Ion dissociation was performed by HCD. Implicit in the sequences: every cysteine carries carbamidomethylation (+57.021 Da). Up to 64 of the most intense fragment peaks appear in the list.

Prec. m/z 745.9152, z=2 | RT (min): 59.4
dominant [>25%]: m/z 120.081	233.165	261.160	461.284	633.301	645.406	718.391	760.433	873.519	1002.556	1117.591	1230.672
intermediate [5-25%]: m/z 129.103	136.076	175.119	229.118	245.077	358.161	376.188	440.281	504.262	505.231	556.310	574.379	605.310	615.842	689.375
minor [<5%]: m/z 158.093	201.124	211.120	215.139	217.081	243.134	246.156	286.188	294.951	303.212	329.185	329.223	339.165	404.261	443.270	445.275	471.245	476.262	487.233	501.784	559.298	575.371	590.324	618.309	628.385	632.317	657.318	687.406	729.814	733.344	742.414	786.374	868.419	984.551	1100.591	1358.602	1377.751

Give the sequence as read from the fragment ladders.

Precursor m/z = 745.9152, charge = 2+, neutral mass = 1489.816 Da.

y ladder, starting at 19.018 for water plus a proton, read from the C-terminus:
y1 175.119: +156.101 = R
y2 303.212: +128.093 = K
y3 404.261: +101.049 = T
y4 461.284: +57.023 = G
y6 645.406: +184.122 = possibly A + L/I (order not shown)
y7 760.433: +115.027 = D
y8 873.519: +113.086 = L/I
y9 1002.556: +129.037 = E
y10 1117.591: +115.035 = D
y11 1230.672: +113.081 = L/I
y12 1377.751: +147.079 = F
Delta (MH+ - last y): 113.07 = L/I

b ladder, starting at 1.007 for a proton, read from the N-terminus:
b2 261.160: +260.153 = possibly F + L/I (order not shown)
b? 618.309: +357.149 = a gap, not read here

Partial sequence: LFLDELD[184.122]GTKR. I and L are not distinguished.

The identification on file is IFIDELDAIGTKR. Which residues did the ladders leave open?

The gap of 184.122 is AI, calculated 184.121.
Total: 1489.814 Da calculated, 1489.816 Da from the precursor.

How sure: 99%
Annotated peaks: 233.165 = a2; 645.406 = y6; 1117.591 = y10; 261.160 = b2; 760.433 = y7; 1230.672 = y11; 120.081 = imm(F); 873.519 = y8; 461.284 = y4; 1002.556 = y9; 358.161 = internal IDE; 175.119 = y1; 615.842 = y11^2; 376.188 = internal FID; 229.118 = internal ID; 245.077 = internal DE; 689.375 = y12^2; 505.231 = internal FIDE; 559.298 = y10^2; 243.134 = internal EL; 501.784 = y9^2; 984.551 = y9-H2O; 471.245 = internal IDEL; 215.139 = internal EL-CO; 590.324 = a5; 217.081 = internal DE-CO; 1377.751 = y12; 158.093 = y1-NH3; 303.212 = y2; 618.309 = b5; 404.261 = y3; 201.124 = internal ID-CO; 628.385 = y6-NH3; 443.270 = y4-H2O; 286.188 = y2-NH3